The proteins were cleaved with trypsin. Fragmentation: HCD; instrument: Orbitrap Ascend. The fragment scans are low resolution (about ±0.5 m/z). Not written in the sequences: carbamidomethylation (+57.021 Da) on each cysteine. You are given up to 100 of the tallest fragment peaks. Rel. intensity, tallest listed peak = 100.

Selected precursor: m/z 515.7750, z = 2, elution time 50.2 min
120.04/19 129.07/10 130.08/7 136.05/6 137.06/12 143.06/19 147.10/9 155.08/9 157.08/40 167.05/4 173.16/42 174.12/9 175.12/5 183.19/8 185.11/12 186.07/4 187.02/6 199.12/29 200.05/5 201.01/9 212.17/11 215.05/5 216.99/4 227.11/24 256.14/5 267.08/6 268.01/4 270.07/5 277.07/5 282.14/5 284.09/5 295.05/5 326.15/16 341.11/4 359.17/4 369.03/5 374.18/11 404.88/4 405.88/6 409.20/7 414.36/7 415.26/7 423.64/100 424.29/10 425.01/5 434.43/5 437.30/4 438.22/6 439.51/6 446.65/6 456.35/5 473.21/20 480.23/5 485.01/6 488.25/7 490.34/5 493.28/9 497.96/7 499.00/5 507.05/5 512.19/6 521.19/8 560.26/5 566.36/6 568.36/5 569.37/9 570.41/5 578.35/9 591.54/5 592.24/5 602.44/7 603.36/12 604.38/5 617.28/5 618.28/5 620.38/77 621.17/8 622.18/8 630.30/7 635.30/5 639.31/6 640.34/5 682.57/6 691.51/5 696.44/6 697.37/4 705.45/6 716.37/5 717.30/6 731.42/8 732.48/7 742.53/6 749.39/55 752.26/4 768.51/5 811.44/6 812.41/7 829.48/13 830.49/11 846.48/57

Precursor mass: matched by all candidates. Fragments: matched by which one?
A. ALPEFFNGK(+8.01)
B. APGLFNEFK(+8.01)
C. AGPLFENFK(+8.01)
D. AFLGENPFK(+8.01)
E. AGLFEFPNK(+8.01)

Pick A, ALPEFFNGK(+8.01).

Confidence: 99%
Peak annotations:
mz,ion
120.04,imm F
137.06,y1-H2O
155.08,y1
157.08,a2
167.05,b2-H2O
185.11,b2
212.17,y2
282.14,b3
326.15,y3
423.64,y7++
473.21,y4
603.36,y5-NH3
604.38,y5-NH3 M+1
620.38,y5
705.45,b6
731.42,y6-H2O
749.39,y6
829.48,y7-NH3
846.48,y7